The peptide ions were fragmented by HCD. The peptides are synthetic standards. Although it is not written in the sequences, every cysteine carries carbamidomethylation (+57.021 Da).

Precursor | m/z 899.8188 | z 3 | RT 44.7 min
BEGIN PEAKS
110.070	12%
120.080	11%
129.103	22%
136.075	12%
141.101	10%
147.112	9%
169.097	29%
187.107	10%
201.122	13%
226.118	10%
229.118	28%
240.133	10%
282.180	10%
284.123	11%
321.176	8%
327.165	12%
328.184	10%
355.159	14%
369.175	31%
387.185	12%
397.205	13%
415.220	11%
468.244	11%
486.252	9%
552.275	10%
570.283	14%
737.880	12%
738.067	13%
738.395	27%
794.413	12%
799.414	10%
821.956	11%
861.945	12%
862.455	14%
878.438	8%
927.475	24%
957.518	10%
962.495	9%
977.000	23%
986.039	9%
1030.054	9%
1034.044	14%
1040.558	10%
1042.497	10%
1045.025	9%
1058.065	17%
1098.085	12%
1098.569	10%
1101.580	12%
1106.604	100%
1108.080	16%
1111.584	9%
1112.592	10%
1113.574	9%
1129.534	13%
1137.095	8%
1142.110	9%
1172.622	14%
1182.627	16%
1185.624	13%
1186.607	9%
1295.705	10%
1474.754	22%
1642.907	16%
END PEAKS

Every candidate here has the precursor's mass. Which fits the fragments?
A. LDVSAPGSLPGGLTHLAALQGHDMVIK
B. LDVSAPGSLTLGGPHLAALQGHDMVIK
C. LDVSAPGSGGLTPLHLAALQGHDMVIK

Option C: LDVSAPGSGGLTPLHLAALQGHDMVIK.

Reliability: confident
Ion assignments:
m/z 110.070: immonium H
m/z 129.103: y1-H2O
m/z 141.101: internal AP-CO
m/z 147.112: y1
m/z 169.097: internal AP
m/z 187.107: internal VS
m/z 201.122: a2
m/z 226.118: internal APG
m/z 229.118: b2
m/z 328.184: b3
m/z 397.205: b4-H2O
m/z 415.220: b4
m/z 468.244: b5-H2O
m/z 486.252: b5
m/z 799.414: y7
m/z 821.956: y15^2
m/z 927.475: y8
m/z 957.518: y18^2
m/z 986.039: y19^2
m/z 1040.558: y9
m/z 1058.065: y21^2
m/z 1098.085: y22-NH3^2
m/z 1106.604: y22^2
m/z 1111.584: y10
m/z 1112.592: y10 13C
m/z 1142.110: y23^2
m/z 1182.627: y11
m/z 1185.624: y24^2
m/z 1295.705: y12
m/z 1642.907: y15